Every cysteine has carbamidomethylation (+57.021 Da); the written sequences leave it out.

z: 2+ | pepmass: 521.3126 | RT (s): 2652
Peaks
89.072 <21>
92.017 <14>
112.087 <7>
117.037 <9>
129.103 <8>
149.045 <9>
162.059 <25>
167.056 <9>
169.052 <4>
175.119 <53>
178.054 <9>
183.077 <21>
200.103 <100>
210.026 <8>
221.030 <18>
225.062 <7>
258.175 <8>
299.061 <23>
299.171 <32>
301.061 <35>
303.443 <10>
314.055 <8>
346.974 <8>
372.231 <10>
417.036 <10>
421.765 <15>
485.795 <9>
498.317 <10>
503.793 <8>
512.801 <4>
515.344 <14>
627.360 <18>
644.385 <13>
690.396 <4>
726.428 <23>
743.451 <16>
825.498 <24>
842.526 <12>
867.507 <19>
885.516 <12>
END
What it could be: {"AQVVEALRR": "99%"}
Molecular formula: C44H80N16O13
Calculated monoisotopic mass: 1040.6091 Da
Precursor mass error: +1.5 ppm
Explained intensity: 61%
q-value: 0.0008
Protein's organism: Drosophila virilis
Observed mass: 1040.611 Da
Residues the ladder does not order: A6-R8
Fragment annotation: immonium R-17 112.087, y1 175.119, b2-17 183.077, b2 200.103, y4(2+) 258.175, b3 299.171, y6(2+) 372.231, y7(2+) 421.765, y8(2+) 485.795, y4-17 498.317, precursor-17(2+) 512.801, y4 515.344, y5-17 627.360, y5 644.385, y6-17 726.428, y6 743.451, y7-17 825.498, y7 842.526, b8 867.507

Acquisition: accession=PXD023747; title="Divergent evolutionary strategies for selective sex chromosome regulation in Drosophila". Organism of origin: Drosophila virilis. Recorded for this sample: treatment: FLAG pull-down of MSL2vir-FLAG; extract: anti-FLAG affinity purification, on-bead tryptic digest. The proteins were cleaved with trypsin. Which instrument and fragmentation? Q Exactive HF and HCD.